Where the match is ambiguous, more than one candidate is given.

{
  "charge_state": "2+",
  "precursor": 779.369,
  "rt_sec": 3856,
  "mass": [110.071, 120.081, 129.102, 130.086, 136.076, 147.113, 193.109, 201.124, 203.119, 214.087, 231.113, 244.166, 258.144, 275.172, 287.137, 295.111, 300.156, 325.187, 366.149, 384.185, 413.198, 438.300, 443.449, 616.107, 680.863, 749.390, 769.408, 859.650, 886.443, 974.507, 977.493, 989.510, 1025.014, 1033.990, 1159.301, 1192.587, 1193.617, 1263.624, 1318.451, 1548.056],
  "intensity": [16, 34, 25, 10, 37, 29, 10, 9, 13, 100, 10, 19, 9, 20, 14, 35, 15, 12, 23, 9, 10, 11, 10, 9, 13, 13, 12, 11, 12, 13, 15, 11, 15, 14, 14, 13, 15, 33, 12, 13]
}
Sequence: FM[Oxidation]ATNDLMTELQK (99%)
Mods: oxidation on M2 | Backbone bonds with an ion: 6 of 12 | Organism: Mus musculus
What each peak is: 120.081 immonium F, 129.102 y1-H2O, 130.086 y1-NH3, 147.113 y1, 231.113 b2-CH4SO, 258.144 y2-NH3, 275.172 y2, 287.137 int ATN, 295.111 b2, 366.149 b3, 749.390 y6, 977.493 y8, 1192.587 y10, 1263.624 y11

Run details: Source species: Mus musculus. The sample: material: brain tryptic digest; dose: 100 ng peptide injected. Digestion: trypsin. The spectra come from Q Exactive, and fragmentation was by HCD.